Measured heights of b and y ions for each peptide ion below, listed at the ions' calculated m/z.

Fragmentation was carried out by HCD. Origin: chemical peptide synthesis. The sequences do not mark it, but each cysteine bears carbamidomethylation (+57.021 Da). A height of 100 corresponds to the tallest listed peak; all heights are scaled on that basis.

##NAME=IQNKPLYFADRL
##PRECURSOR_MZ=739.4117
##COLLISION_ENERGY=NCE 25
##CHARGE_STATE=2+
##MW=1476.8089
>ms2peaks
x=242.150 y=21 b(2)
x=356.193 y=14 b(3)
x=484.288 y=7 b(4)
x=618.840 y=21 y(10)(2+)
x=673.864 y=7 b(11)(2+)
x=682.870 y=21 y(11)(2+)
x=994.536 y=100 y(8)
x=1236.674 y=21 y(10)

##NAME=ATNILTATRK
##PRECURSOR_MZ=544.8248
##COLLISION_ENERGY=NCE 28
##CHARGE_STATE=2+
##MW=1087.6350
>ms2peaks
x=147.113 y=4 y(1)
x=173.092 y=7 b(2)
x=287.135 y=32 b(3)
x=303.214 y=2 y(2)
x=345.219 y=2 y(6)(2+)
x=400.219 y=26 b(4)
x=401.761 y=3 y(7)(2+)
x=404.262 y=5 y(3)
x=458.782 y=23 y(8)(2+)
x=475.299 y=16 y(4)
x=509.306 y=11 y(9)(2+)
x=513.303 y=6 b(5)
x=576.346 y=68 y(5)
x=614.351 y=2 b(6)
x=689.430 y=100 y(6)
x=802.515 y=18 y(7)
x=916.557 y=18 y(8)
x=942.537 y=2 b(9)

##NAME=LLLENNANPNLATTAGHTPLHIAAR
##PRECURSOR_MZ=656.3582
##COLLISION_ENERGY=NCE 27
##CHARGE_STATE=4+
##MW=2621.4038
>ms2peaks
x=175.119 y=3 y(1)
x=227.175 y=72 b(2)
x=246.156 y=1 y(2)
x=284.172 y=3 y(5)(2+)
x=317.193 y=7 y(3)
x=340.259 y=14 b(3)
x=381.884 y=1 y(11)(3+)
x=389.240 y=5 y(7)(2+)
x=415.567 y=3 y(12)(3+)
x=430.277 y=7 y(4)
x=439.764 y=3 y(8)(2+)
x=449.249 y=12 y(13)(3+)
x=469.302 y=9 b(4)
x=472.928 y=7 y(14)(3+)
x=508.293 y=6 y(9)(2+)
x=510.623 y=5 y(15)(3+)
x=536.804 y=15 y(10)(2+)
x=567.336 y=3 y(5)
x=572.323 y=20 y(11)(2+)
x=580.988 y=84 y(17)(3+)
x=583.345 y=5 b(5)
x=619.003 y=13 y(18)(3+)
x=622.847 y=37 y(12)(2+)
x=642.682 y=3 y(19)(3+)
x=673.370 y=99 y(13)(2+)
x=697.388 y=8 b(6)
x=708.889 y=100 y(14)(2+)
x=718.710 y=6 y(21)(3+)
x=731.719 y=1 b(21)(3+)
x=761.724 y=3 y(22)(3+)
x=765.431 y=34 y(15)(2+)
x=768.425 y=10 b(7)
x=769.413 y=6 b(22)(3+)
x=777.473 y=27 y(7)
x=799.419 y=7 y(23)(3+)
x=822.452 y=14 y(16)(2+)
x=870.979 y=86 y(17)(2+)
x=878.521 y=8 y(8)
x=882.468 y=22 b(8)
x=928.000 y=20 y(18)(2+)
x=963.519 y=7 y(19)(2+)
x=1015.580 y=2 y(9)
x=1020.540 y=3 y(20)(2+)
x=1072.601 y=2 y(10)
x=1077.562 y=5 y(21)(2+)
x=1093.564 y=8 b(10)
x=1143.638 y=2 y(11)

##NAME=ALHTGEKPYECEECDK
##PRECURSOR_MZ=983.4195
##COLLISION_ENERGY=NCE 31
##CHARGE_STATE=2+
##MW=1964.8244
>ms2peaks
x=262.140 y=11 y(2)
x=322.187 y=78 b(3)
x=422.170 y=36 y(3)
x=423.235 y=22 b(4)
x=551.213 y=11 y(4)
x=609.299 y=33 b(6)
x=737.394 y=37 b(7)
x=840.286 y=21 y(6)
x=891.359 y=92 y(14)(2+)
x=910.367 y=32 b(15)(2+)
x=1229.445 y=100 y(9)
x=1357.540 y=11 y(10)
x=1543.604 y=31 y(12)
x=1644.652 y=21 y(13)